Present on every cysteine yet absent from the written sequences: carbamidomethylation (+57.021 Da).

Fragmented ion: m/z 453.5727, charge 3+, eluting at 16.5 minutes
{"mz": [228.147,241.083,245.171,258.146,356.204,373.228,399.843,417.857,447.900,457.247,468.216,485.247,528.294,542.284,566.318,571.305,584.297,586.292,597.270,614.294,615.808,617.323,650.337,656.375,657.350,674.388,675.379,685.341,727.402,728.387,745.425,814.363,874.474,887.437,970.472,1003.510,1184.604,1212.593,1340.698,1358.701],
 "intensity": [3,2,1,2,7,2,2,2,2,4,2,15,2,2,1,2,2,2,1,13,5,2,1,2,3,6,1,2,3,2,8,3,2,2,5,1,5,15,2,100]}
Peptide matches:
1. RAQEEAERLEK	0.99
Mass error: +0.9 ppm
Explained intensity: 84%
Cleavages seen: 9 of 10
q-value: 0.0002
What each peak is: b2 228.147 | y2-H2O 258.146 | b3 356.204 | precursor-NH3+++ 447.900 | b4-NH3 468.216 | b4 485.247 | b9++ 542.284 | b5-NH3 597.270 | b5 614.294 | y5-H2O 656.375 | y5-NH3 657.350 | y5 674.388 | y6-H2O 727.402 | y6-NH3 728.387 | y6 745.425 | b7 814.363 | y7 874.474 | b8 970.472 | y8 1003.510 | y10-H2O 1184.604 | b10 1212.593 | precursor 1358.701

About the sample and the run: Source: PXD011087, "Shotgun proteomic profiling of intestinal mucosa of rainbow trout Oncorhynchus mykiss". Sample: Oncorhynchus mykiss. Sample details: material: posterior intestinal mucosa; treatment: Yersinia ruckeri biotype 2 (A7959-11) bath exposure; time: 3 days post exposure; extract: FASP tryptic digest. The digesting enzyme was trypsin. Instrument of acquisition: TripleTOF 5600.